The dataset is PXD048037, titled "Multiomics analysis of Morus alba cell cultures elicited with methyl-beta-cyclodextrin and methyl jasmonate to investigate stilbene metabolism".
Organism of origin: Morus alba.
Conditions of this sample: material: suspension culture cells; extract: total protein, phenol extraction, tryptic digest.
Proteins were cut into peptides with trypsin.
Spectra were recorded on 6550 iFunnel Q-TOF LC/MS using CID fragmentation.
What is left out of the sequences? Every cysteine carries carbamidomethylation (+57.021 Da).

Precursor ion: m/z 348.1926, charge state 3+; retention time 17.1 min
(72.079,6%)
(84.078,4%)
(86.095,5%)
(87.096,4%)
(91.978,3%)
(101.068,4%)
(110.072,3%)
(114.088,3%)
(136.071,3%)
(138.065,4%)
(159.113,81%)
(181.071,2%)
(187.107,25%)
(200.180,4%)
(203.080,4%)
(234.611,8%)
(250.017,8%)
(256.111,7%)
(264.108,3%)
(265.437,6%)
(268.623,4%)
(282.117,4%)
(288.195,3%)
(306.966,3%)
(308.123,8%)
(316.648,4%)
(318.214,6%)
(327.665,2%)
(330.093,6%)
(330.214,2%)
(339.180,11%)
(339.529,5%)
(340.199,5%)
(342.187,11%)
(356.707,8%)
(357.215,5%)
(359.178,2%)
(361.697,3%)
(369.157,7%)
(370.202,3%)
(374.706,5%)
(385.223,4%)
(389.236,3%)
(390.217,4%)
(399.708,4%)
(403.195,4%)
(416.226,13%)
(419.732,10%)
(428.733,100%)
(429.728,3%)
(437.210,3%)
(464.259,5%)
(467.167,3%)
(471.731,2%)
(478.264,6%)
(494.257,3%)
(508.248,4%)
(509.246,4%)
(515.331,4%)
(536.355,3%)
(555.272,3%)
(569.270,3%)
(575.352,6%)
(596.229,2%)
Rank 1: SVSGHSVTLR
Probability: 0.98
PTMs: none | Chemical formula: C43H75N15O15 | Monoisotopic mass: 1041.5567 Da | Error: -0.7 ppm | Explained intensity: 58% | Bonds covered: 6 of 9 | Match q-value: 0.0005 | Source protein: 5'-nucleotidase surE (L484_013489, W9QE57) | Residues: 37-46 | Order not shown by the fragments: S6-V7, T8-R10
Peak identities:
y8^2 428.733
a2 159.113
b2 187.107
precursor-18^3 342.187
y8-18^2 419.732
b5^2 234.611
y6^2 356.707
imm V 72.079
y9^2 478.264
y5 575.352
imm L/I 86.095
y7^2 385.223
SGH internal 282.117
SGH-18 internal 264.108
imm H 110.072
b7^2 327.665